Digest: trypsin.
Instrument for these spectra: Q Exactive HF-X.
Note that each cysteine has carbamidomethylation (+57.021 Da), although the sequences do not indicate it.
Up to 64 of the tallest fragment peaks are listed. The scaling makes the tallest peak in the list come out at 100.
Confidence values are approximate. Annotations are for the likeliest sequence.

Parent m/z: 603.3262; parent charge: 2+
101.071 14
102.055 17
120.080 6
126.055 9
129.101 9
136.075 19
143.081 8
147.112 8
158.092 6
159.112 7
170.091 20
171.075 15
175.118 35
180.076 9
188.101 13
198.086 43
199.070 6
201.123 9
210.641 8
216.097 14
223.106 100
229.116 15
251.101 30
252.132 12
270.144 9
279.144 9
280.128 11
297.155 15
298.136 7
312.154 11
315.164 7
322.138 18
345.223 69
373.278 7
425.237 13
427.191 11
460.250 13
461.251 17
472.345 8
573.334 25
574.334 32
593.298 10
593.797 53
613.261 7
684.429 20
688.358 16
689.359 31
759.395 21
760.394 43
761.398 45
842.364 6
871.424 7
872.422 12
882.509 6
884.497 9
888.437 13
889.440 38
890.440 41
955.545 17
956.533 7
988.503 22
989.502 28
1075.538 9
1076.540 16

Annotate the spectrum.
147.11 y1 +K
373.28 y3 +LI
472.35 y4 +V
684.43 y6 +PD
884.50 y8 +AE
955.55 y9 +A
251.10 b2 +SY
322.14 b3 +A
129.10 y1-H2O
223.11 a2
102.06 Imm-E
136.08 Imm-Y

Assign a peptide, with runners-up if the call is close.
SYAAEPDVLIK
Confidence: 0.99

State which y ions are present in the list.
y1, y3, y4, y6, y8 and y9.

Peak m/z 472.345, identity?
The peak at m/z 472.345 comes from y4, that is, the last 4 residues (VLIK), charge 1+.